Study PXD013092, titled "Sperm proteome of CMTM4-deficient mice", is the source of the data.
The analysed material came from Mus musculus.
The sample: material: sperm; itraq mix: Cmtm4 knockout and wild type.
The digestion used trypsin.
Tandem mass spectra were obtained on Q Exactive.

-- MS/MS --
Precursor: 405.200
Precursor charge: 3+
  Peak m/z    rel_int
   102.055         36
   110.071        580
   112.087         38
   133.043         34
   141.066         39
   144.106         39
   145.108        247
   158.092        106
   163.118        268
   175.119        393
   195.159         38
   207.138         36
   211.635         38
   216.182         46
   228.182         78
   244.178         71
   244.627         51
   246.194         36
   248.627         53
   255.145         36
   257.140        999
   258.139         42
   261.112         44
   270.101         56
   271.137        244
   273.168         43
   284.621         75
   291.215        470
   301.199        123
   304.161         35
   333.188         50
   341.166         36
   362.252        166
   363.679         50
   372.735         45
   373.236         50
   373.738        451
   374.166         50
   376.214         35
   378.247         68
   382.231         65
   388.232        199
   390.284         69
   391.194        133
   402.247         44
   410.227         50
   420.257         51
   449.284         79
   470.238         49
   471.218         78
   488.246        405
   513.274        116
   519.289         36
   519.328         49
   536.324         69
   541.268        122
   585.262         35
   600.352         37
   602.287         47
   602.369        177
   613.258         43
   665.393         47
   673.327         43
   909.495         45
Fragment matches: 175.119 is y1 +R; 304.161 is y2 +E; 391.194 is y3 +S; 488.246 is y4 +P; 244.627 is y4^2; 602.287 is y5 +N; 673.327 is y6 +A; 244.178 is b1 +[iTRAQ4plex]-V; 541.268 is b3 +C[Carbamidomethyl]H; 271.137 is b3^2; 363.679 is b5^2 +AN; 158.092 is y1-17; 374.166 is y3-17; 470.238 is y4-18; 471.218 is y4-17; 585.262 is y5-17; 216.182 is a1; 376.214 is a2; 513.274 is a3; 102.055 is Imm-E; 110.071 is Imm-H; 112.087 is Imm-R-17; 133.043 is Imm-C(cam); 145.108 is cleaved tag
Candidate: [iTRAQ4plex]-VC[Carbamidomethyl]HANPSER
Confidence: very high
Calculated mass: 1212.5791 Da
Share of listed intensity explained: 41%
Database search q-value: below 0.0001
Species: Mus musculus
Neutral mass: 1212.578 Da
Residues whose order the peaks leave open: C2-H3